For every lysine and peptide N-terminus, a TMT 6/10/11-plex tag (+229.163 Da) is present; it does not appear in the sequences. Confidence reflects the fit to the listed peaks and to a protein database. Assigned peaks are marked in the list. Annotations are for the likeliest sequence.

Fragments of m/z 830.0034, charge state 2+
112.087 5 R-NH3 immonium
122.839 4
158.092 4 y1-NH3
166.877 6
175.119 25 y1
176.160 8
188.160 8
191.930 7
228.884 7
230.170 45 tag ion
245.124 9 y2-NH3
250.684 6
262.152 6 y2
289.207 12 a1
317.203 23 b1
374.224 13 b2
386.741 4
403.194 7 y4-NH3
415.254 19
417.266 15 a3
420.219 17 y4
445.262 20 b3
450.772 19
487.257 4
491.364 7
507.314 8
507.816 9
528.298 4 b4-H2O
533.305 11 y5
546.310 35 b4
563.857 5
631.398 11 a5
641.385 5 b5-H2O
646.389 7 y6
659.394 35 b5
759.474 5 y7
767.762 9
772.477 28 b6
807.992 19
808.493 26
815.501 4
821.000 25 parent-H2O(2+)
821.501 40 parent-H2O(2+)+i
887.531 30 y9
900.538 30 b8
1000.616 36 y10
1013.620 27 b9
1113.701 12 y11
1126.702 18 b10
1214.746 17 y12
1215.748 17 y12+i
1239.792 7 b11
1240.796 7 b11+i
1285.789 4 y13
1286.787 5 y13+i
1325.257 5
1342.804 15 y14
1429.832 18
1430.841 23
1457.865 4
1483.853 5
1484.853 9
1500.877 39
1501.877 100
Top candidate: SGATILGALLIGTSR (confidence 0.99)
Chemical formula: C70[13C]4H132N19[15N]O22; Theoretical neutral mass: 1657.9930 Da; Error: -0.4 ppm; Explained intensity: 62%; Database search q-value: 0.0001; Measured neutral mass: 1657.992 Da

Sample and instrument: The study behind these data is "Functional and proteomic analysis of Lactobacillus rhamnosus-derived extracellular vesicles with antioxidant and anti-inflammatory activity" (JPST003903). This sample is of Lacticaseibacillus rhamnosus origin. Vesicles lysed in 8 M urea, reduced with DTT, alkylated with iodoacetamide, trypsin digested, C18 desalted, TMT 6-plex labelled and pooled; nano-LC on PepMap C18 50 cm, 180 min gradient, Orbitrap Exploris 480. The sample was digested using trypsin. MS2 fragmentation method: HCD.